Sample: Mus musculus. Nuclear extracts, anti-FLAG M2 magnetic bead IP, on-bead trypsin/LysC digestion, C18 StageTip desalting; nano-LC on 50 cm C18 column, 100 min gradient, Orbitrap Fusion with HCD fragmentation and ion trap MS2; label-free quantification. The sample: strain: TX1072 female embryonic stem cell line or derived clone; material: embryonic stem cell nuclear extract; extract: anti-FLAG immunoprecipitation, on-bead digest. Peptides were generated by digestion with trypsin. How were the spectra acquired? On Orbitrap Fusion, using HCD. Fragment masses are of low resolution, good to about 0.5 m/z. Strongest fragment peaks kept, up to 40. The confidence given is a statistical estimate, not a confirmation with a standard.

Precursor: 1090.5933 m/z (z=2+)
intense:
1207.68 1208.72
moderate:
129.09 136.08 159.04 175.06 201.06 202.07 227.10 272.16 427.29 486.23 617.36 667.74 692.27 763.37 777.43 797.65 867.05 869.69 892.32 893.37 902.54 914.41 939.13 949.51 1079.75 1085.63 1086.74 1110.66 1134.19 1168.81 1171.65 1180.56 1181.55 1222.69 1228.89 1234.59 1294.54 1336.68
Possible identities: {"ALSMTLVQEPPPVSTVVHFK": 0.90}
Modified residues: none
Elemental formula: C100H162N24O28S
Calculated monoisotopic mass: 2179.1711 Da
Explained intensity: 33%
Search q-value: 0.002
Organism: Mus musculus
Residues the ladder does not order: A1-S3, M4-L6, V7-Q8, P11-K20
Fragment ions:
129.09 → y1-H2O
272.16 → b3
486.23 → b5-H2O
617.36 → b6
1110.66 → y10
1207.68 → y11
1208.72 → y11 isotope
1336.68 → y12